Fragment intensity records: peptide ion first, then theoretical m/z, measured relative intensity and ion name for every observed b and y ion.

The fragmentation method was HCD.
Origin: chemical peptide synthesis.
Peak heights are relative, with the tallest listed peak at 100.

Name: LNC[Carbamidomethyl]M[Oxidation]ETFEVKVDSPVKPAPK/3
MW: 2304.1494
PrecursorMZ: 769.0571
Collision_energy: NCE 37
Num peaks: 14
147.113 27 y1
228.134 27 b2
244.166 100 y2
315.203 9 y3
388.165 12 b3
412.255 87 y4
540.350 17 y5
632.885 9 y12^2
736.472 26 y7
823.504 24 y8
938.531 34 y9
1037.599 31 y10
1165.694 15 y11
1264.762 10 y12

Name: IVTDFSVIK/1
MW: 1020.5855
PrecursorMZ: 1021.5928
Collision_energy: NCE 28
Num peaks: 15
147.113 11 y1
213.160 24 b2
260.197 19 y2
314.207 10 b3
359.265 36 y3
429.234 39 b4
446.297 70 y4
576.303 43 b5
593.366 100 y5
663.335 89 b6
708.393 29 y6
762.403 63 b7
809.440 61 y7
875.487 25 b8
908.509 8 y8

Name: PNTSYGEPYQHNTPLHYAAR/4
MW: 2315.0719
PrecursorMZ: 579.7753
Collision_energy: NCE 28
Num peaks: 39
175.119 7 y1
212.103 51 b2
309.161 24 y5^2
313.151 23 b3
317.193 13 y3
393.872 9 y10^3
400.183 6 b4
414.230 7 y7^2
436.558 4 y11^3
464.754 4 y8^2
480.257 33 y4
521.775 7 y9^2
523.264 100 y13^3
563.246 5 b5
566.278 6 y14^3
585.285 22 y15^3
590.305 41 y10^2
612.948 6 b16^3
617.315 14 y5
620.267 3 b6
639.639 35 y16^3
654.334 12 y11^2
667.303 2 b17^3
668.650 21 y17^3
690.982 4 b18^3
702.333 22 y18^3
735.865 9 y12^2
740.347 8 y19^3
745.321 7 b13^2
749.310 15 b7
784.392 62 y13^2
827.452 10 y7
848.913 4 y14^2
850.389 8 b15^2
877.424 32 y15^2
928.500 5 y8
958.956 13 y16^2
1002.472 12 y17^2
1042.543 3 y9

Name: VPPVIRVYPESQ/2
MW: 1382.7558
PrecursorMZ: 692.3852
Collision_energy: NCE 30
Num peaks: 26
147.076 9 y1
197.128 26 b2
234.108 14 y2
294.181 3 b3
363.151 1 y3
393.250 1 b4
460.204 20 y4
462.787 1 b8^2
506.334 1 b5
511.313 1 b9^2
575.835 1 b10^2
594.325 4 y10^2
619.351 1 b11^2
623.267 3 y5
642.851 100 y11^2
662.435 2 b6
722.336 1 y6
761.503 2 b7
878.437 2 y7
924.567 9 b8
991.521 3 y8
1090.589 3 y9
1150.662 4 b10
1187.642 61 y10
1237.694 2 b11
1284.695 2 y11